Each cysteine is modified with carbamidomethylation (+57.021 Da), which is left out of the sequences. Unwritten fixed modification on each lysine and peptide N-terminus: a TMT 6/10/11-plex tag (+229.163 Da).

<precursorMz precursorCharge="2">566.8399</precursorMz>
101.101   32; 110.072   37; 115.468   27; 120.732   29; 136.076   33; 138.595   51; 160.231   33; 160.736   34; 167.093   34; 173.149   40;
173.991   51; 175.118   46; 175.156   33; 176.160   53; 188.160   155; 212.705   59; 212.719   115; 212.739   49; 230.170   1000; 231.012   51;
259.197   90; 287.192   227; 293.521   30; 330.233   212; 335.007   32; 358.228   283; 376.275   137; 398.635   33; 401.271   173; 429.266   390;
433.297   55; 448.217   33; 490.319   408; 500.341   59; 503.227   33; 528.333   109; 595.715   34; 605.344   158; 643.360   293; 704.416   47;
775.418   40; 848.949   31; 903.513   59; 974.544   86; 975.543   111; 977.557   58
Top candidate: GAAVDGGK
Assignment confidence: 0.99
Calculated monoisotopic mass: 1131.6654 Da | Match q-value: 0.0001 | Source protein: B-cell receptor-associated protein 31 (BCAP31, P51572) | Location: 160-167 | Taxon: Homo sapiens | Precursor neutral mass: 1131.665 Da
Assigned peaks: 376.275 y1; 433.297 y2; 490.319 y3; 605.344 y4; 704.416 y5; 287.192 b1; 358.228 b2; 429.266 b3; 528.333 b4; 643.360 b5; 259.197 a1; 330.233 a2; 401.271 a3; 500.341 a4; 230.170 intact tag

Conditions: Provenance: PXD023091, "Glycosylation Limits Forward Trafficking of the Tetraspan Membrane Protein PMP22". The biological material was derived from Homo sapiens. Sample details: strain: HEK293; material: cell lysate; treatment: anti-myc co-immunoprecipitation (PMP22 bait); extract: anti-myc immunoprecipitate; method: TMT 6-plex, MudPIT LC-MS/MS. The protein sample was treated with trypsin for digestion. Peptides were fragmented with HCD.